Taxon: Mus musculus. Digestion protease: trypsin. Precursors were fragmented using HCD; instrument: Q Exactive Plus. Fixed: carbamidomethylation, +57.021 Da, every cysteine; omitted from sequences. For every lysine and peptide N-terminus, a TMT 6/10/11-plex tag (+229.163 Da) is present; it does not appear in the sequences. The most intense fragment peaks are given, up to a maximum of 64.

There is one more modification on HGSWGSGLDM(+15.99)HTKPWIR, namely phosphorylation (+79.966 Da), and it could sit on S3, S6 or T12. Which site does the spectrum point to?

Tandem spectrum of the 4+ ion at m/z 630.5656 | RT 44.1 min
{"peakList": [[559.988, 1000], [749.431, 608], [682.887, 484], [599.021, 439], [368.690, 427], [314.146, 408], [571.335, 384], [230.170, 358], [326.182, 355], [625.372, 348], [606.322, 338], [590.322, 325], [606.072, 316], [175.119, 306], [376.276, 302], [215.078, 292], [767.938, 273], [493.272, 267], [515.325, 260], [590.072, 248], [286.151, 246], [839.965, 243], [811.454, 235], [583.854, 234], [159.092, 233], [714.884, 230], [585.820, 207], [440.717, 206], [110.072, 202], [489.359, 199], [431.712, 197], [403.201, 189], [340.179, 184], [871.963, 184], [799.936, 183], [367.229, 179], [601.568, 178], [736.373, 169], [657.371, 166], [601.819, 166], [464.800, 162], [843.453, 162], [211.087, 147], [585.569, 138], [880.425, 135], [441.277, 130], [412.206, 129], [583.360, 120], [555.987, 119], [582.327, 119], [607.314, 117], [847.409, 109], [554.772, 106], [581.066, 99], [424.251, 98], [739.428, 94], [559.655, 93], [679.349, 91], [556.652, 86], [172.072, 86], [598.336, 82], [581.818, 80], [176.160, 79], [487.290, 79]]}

S3 accounts for y12++ at 843.453 and y13++ at 871.963, which S6 cannot do. The modification must be on S3, not on T12, to fit y6++ at 515.325, y7++ at 583.854 and y9++ at 714.884. The modification sits at S3, so the peptide is HGS(+79.97)WGSGLDM(+15.99)HTKPWIR.

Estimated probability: 98%
Fragment matches: y1+ +R at 175.119 | y4+ +PWI at 571.335 | y5++ +K at 464.800 | y6++ +T at 515.325 | y7++ +H at 583.854 | y8++ +M(+15.99) at 657.371 | y9++ +D at 714.884 | y11++ +GL at 799.936 | y12++ +S at 843.453 | y13++ +G at 871.963 | b1+ +H at 367.229 | b2+ +G at 424.251 | y8-CH4SO++ at 625.372 | y9-CH4SO++ at 682.887 | y11-CH4SO++ at 767.938 | y12-CH4SO++ at 811.454 | y13-CH4SO++ at 839.965 | b3-H3PO4+ at 493.272 | b4-H3PO4+ at 679.349 | b4-H3PO4++ at 340.179 | b5-H3PO4+ at 736.373 | b5-H3PO4++ at 368.690 | b6-H3PO4++ at 412.206 | b7-H3PO4+ at 880.425 | b7-H3PO4++ at 440.717 | b9-H3PO4++ at 554.772 | prec-H3PO4++++ at 606.072 | immonium H at 110.072 | immonium W at 159.092 | cleaved tag at 230.170 | prec-H3PO4++++ 13C at 606.322